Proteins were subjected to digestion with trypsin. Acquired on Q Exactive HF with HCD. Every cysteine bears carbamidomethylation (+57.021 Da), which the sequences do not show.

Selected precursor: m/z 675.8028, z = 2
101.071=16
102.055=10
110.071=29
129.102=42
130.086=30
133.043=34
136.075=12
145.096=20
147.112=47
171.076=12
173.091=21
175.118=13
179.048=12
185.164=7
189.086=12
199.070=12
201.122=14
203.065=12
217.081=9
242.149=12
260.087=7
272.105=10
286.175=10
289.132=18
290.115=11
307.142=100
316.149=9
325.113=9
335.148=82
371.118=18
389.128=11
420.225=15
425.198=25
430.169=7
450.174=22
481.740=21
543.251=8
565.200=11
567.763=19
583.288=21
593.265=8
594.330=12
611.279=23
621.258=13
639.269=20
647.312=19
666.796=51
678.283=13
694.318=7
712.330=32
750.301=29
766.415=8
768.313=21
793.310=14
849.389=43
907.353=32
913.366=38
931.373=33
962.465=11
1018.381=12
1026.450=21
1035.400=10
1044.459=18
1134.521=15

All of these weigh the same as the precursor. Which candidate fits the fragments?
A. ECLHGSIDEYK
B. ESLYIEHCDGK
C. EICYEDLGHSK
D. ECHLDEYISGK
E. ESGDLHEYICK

The peptide is ESGDLHEYICK (E). Series b and y, matched ions: 2 for A, 5 for B, 2 for C, 2 for D and 18 for E.

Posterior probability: 99%
Fragment annotation:
307.142	y_2
666.796	p-H2O²⁺
147.112	y_1
849.389	y_6
129.102	y_1-H2O
913.366	b_8-H2O
133.043	Imm-C(cam)
931.373	b_8
712.330	y_5
130.086	y_1-NH3
110.071	Imm-H
750.301	b_7-H2O
425.198	y_6²⁺
611.279	y_10²⁺
481.740	y_7²⁺
1026.450	b_9-H2O
768.313	b_7
583.288	y_4
639.269	b_6
567.763	y_9²⁺
1044.459	b_9
371.118	b_4-H2O
289.132	y_2-H2O
1134.521	y_9
420.225	y_3
621.258	b_6-H2O
189.086	a_2
199.070	b_2-H2O
136.075	Imm-Y
962.465	y_7
389.128	b_4
290.115	y_2-NH3
102.055	a_1
217.081	b_2
543.251	int LHEY
694.318	y_5-H2O
430.169	int HEY
260.087	int SGD